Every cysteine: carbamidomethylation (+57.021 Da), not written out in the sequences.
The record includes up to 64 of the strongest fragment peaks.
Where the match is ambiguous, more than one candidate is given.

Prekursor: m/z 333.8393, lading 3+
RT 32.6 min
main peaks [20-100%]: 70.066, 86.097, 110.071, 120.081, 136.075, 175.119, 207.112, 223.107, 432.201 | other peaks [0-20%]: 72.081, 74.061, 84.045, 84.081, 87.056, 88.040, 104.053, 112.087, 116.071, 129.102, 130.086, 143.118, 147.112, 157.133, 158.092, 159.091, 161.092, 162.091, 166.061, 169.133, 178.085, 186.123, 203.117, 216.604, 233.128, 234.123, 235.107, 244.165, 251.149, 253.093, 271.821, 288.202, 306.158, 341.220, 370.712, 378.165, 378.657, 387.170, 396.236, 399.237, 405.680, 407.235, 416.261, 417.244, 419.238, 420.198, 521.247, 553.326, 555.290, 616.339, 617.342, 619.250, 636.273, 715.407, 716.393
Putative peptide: LIHDTNMR (very strong, 99%)
Modifications: none
Calculated monoisotopic mass: 998.4967 Da
Mass error: -0.7 ppm
Matched intensity: 35%
Backbone bonds with an ion: 6 of 7
From protein: Synaptic vesicle glycoprotein 2C (Sv2c, Q69ZS6)
Position in protein: 362-369
Neutral mass: 998.496 Da
Order not shown by the fragments: none
Fragment matches: 74.06 Imm-T, 86.10 Imm-L/I, 87.06 Imm-N, 88.04 Imm-D, 104.05 Imm-M, 110.07 Imm-H, 112.09 Imm-R-NH3, 158.09 y(1)-NH3, 175.12 y(1), 306.16 y(2), 378.17 y(6)-H2O++, 378.66 y(6)-NH3++, 387.17 y(6)++, 420.20 y(3), 521.25 y(4), 619.25 y(5)-NH3, 636.27 y(5)

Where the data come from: The sample comes from Mus musculus. Sample conditions: genotype: wild type. Digestion protease: trypsin. Acquisition: HCD on Q Exactive Plus.